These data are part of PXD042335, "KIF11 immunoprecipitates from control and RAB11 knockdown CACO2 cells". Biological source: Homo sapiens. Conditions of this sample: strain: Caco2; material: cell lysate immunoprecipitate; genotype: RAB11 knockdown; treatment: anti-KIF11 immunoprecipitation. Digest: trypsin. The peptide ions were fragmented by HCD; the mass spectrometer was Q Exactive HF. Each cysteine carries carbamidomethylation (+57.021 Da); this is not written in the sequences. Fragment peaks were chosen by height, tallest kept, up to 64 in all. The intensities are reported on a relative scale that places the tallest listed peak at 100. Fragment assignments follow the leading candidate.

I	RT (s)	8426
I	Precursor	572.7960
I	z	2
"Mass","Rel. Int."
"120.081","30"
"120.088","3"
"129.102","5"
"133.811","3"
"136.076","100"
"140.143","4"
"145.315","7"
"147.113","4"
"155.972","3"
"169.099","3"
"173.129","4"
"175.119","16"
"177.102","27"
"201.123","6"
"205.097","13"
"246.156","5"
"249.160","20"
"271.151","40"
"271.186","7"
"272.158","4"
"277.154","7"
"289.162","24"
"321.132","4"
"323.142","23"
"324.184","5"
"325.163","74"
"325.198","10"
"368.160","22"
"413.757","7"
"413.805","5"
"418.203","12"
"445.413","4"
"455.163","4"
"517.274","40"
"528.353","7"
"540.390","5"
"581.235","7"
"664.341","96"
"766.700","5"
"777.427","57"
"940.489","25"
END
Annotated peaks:
ion	m/z
y(1) +R	175.119
y(3) +GG	289.162
y(4) +E	418.203
y(5) +V	517.274
y(6) +F	664.341
y(7) +L	777.427
y(8) +Y	940.489
b(2) +GF	205.097
b(3) +Y	368.160
y(3)-H2O	271.151
a(2)	177.102
YL-CO internal	249.160
YL internal	277.154
immonium F	120.081
immonium Y	136.076
Top hit: GFYLFVEGGR [confident, 99%]
Mods: none
Matched intensity: 71%
Cleavages seen: 7 of 9
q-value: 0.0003
Source protein: Intestinal-type alkaline phosphatase (ALPI, P09923)
Organism: Homo sapiens
Order not fixed by the main ion series: G1-F2